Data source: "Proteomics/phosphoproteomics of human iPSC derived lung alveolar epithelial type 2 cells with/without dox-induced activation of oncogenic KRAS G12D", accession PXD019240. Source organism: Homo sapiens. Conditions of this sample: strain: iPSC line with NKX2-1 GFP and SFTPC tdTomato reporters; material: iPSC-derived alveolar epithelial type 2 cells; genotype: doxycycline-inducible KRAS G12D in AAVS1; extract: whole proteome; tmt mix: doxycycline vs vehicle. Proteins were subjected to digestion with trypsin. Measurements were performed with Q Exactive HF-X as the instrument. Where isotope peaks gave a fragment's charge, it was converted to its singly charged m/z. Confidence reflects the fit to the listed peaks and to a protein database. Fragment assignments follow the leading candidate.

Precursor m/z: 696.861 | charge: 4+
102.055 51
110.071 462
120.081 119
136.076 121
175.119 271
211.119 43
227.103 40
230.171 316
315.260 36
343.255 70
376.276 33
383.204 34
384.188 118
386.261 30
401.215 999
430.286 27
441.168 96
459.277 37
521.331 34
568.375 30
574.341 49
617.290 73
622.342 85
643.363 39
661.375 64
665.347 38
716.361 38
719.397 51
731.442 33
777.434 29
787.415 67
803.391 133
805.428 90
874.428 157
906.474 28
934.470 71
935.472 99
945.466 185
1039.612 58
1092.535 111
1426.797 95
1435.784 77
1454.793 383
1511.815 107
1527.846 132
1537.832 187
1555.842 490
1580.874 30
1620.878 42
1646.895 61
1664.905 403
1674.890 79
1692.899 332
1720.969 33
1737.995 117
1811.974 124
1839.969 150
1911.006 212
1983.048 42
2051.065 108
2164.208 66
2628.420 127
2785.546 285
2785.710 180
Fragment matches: 175.119 -> y1+, 401.215 -> y3+, 617.290 -> y5+, 716.361 -> y6+, 803.391 -> y7+, 874.428 -> y8+, 945.466 -> y9+, 1092.535 -> y10+, 343.255 -> b1+, 430.286 -> b2+, 574.341 -> b4+, 661.375 -> b5+, 805.428 -> b7+, 934.470 -> b8+, 1454.793 -> b10+, 1555.842 -> b11+, 1692.899 -> b12+, 1839.969 -> b13+, 1911.006 -> b14+, 383.204 -> y3-H2O+, 384.188 -> y3-NH3+, 643.363 -> b5-H2O+, 787.415 -> b7-H2O+, 1537.832 -> b11-H2O+, 1674.890 -> b12-H2O+, 2051.065 -> b16-H2O+, 315.260 -> a1+, 777.434 -> a7+, 906.474 -> a8+, 1426.797 -> a10+, 1527.846 -> a11+, 1664.905 -> a12+, 1811.974 -> a13+, 227.103 -> PE internal, 521.331 -> YK[+229.1629] internal, 102.055 -> imm(E), 110.071 -> imm(H), 120.081 -> imm(F), 136.076 -> imm(Y), 230.171 -> cleaved tag
Peptide candidates:
  [+229.1629]-LSSGSGSEYK[+229.1629]THFAASVTDPER | firm, 99%
Molecular formula: C115[13C]8H192N30[15N]2O41
Backbone bonds with an ion: 16 of 21
Observed mass: 2783.415 Da
Peptide ends: one end was not made by the enzyme